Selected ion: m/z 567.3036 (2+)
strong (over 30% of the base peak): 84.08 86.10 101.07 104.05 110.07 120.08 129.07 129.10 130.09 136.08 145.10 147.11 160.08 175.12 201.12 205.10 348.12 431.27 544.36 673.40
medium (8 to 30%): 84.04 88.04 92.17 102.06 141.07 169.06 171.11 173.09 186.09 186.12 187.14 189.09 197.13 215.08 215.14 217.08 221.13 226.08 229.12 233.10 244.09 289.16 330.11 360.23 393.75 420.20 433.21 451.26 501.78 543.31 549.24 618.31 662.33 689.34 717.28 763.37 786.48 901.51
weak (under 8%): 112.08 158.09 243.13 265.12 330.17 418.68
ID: MTDLELAGKR
Match confidence: confident
Not ruled out: none in contention
Formula: C47H84N14O16S
Matched intensity: 44%
Backbone bonds with an ion: 8 of 9
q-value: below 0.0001
From protein: Phosphoglycerate kinase (pgk, B6EMW2)
Protein positions: 6-15
Organism: Aliivibrio salmonicida
Neutral mass: 1132.593 Da
Stretches of unproven order: G8-K9
Fragment matches: y1 175.12, y3 360.23, y4 431.27, y5 544.36, y6 673.40, y7 786.48, y7^2 393.75, y8 901.51, y8^2 451.26, y9^2 501.78, b2 233.10, b3 348.12, y1-NH3 158.09, b2-H2O 215.08, b3-H2O 330.11, a2 205.10, int(TDL) 330.17, immonium E-H2O 84.04, immonium K-NH3 84.08, immonium L/I 86.10, immonium D 88.04, immonium E 102.06, immonium M 104.05
Looks chimeric with: GADQTLEMGGR [z=2] - b2 129.07, b3 244.09, y3 289.16, y4 420.20, y5 549.24, y6 662.33, y7 763.37

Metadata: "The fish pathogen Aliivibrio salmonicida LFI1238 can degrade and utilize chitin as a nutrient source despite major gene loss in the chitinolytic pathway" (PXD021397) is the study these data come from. Origin (species): Aliivibrio salmonicida LFI1238. Conditions of this sample: strain: LFI1238; medium: minimal medium with 1% beta-chitin as sole carbon source; time: mid-exponential phase. Digested with trypsin. Recorded with HCD fragmentation (instrument: Q Exactive).